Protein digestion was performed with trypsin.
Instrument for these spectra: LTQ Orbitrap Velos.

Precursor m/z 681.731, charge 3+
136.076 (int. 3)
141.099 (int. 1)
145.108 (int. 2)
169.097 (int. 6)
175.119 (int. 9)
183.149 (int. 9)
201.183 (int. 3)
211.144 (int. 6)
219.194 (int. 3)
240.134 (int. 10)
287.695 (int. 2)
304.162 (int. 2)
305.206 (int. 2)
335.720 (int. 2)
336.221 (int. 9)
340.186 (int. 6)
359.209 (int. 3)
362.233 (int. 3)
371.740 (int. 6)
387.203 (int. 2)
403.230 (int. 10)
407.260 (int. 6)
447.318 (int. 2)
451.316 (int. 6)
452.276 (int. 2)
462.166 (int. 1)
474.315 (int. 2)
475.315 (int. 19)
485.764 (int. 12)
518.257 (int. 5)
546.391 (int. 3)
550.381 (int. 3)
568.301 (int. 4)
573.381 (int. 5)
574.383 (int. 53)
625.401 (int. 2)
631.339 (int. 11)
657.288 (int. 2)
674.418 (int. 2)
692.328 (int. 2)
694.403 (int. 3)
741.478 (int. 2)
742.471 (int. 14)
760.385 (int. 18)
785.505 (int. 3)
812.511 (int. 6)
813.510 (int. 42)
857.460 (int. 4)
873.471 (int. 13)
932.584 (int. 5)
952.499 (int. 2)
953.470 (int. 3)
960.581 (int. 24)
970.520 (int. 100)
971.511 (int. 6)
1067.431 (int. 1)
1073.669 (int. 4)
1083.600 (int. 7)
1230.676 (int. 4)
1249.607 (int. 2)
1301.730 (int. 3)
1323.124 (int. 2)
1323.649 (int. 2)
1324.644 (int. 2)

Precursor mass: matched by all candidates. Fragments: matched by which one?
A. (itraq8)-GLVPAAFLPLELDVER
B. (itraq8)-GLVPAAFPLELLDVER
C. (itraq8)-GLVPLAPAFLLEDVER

Best fit: A
Matched b and y ions stand at 19 for A, 15 for B and 9 for C.

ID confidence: firm
Annotation: 169.097 internal PA | 175.119 y1 | 183.149 internal LP-CO | 211.144 internal LP | 240.134 internal PAA | 304.162 y2 | 340.186 internal PLE | 362.233 b1 | 387.203 internal PAAF | 403.230 y3 | 447.318 a2 | 475.315 b2 | 485.764 y8^2+ | 518.257 y4 | 546.391 a3 | 568.301 internal PLELD | 574.383 b3 | 631.339 y5 | 742.471 b5 | 760.385 y6 | 813.510 b6 | 873.471 y7 | 932.584 a7 | 952.499 y8-H2O | 960.581 b7 | 970.520 y8 | 1073.669 b8 | 1083.600 y9 | 1230.676 y10 | 1301.730 y11